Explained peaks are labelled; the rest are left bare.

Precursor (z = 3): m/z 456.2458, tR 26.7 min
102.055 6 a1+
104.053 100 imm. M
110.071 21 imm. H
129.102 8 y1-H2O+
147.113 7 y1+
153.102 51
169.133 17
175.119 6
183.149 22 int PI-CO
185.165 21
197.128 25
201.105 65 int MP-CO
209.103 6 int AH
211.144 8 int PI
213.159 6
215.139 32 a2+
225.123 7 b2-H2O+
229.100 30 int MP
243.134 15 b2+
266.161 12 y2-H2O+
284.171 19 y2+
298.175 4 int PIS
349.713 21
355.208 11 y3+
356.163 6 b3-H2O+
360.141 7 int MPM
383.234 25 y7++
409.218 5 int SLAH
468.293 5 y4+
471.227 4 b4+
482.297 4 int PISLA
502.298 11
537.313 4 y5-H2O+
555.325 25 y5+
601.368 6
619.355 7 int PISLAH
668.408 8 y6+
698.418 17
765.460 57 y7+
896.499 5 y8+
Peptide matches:
- ELMPMPISLAHK - very high
Mods: none | Formula: C61H103N15O16S2 | Bond coverage: 9 of 11 | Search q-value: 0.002 | Observed mass: 1365.716 Da | Order taken from the database: E1-L2, M3-P4

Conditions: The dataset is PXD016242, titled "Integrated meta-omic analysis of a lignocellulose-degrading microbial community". Experimental condition: organism: SEM1b microbial consortium (Ruminiclostridium thermocellum, Coprothermobacter proteolyticus, Methanothermobacter thermautotrophicus and others); material: cells from culture; medium: spruce cellulose medium; time: 13 h. The protein sample was treated with trypsin for digestion. MS/MS on Q Exactive, fragmentation by HCD.